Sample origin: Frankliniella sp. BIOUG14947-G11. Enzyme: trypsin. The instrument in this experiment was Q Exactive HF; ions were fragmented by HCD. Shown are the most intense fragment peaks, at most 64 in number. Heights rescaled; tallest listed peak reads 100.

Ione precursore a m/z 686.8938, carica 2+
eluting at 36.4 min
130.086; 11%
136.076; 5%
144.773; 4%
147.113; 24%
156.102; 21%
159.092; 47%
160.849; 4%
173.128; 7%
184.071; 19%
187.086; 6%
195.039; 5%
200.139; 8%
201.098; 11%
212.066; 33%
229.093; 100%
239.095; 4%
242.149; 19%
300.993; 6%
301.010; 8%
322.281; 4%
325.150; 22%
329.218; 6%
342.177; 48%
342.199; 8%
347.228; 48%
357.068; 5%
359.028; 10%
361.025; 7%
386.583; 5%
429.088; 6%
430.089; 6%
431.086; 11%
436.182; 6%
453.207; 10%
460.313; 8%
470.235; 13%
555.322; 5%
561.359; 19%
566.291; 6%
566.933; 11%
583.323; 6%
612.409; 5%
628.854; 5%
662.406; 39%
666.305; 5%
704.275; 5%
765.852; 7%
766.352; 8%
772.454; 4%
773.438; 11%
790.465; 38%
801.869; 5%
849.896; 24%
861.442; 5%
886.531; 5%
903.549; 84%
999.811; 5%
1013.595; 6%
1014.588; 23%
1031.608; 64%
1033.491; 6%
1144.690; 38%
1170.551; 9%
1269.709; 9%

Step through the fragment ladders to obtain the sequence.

The precursor has m/z 686.8938 and charge 2+, which gives a neutral mass of 1371.773 Da.

Starting from water plus a proton (19.018), the y series reads from the C-terminus:
y1 147.113: +128.095 = K
y(n) 347.228: +200.115 = a gap that could be L/I + S, or T + V
y(n) 460.313: +113.085 = L/I
y(n) 561.359: +101.046 = T
y(n) 662.406: +101.047 = T
y(n) 790.465: +128.059 = Q
y(n) 903.549: +113.084 = L/I
y(n) 1031.608: +128.059 = Q
y(n) 1144.690: +113.082 = L/I
Between the last y ion and the whole peptide (MH+): 228.09 = a gap that could be M + P, or N + N

b ions in order from the N-terminus, measured from a proton (1.007):
b2 229.093: +228.086 = a gap that could be M + P, or N + N
b3 342.177: +113.084 = L/I
b4 470.235: +128.058 = Q
b5 583.323: +113.088 = L/I

Reading, N- to C-terminus: [228.086]LQLQTTL[200.115]K (unresolved stretches are given as masses). L stands for leucine or isoleucine, which have the same mass.

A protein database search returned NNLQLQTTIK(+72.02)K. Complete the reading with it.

228.086 Da is NN, whose residues add up to 228.086.
200.115 Da is K(+72.02), whose residues add up to 200.116.
The whole peptide comes to 1371.772 Da, against 1371.773 measured.

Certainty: 0.90
Interpreted peaks:
y1-NH3 130.086
y1 147.113
a2 201.098
b2-NH3 212.066
b2 229.093
int LQ 242.149
b3-NH3 325.150
y2-H2O 329.218
b3 342.177
y2 347.228
b4-NH3 453.207
y3 460.313
b4 470.235
a5 555.322
y4 561.359
b5-NH3 566.291
b5 583.323
y5 662.406
y6-H2O 772.454
y6-NH3 773.438
y6 790.465
y7-NH3 886.531
y7 903.549
y8-H2O 1013.595
y8-NH3 1014.588
y8 1031.608
y9 1144.690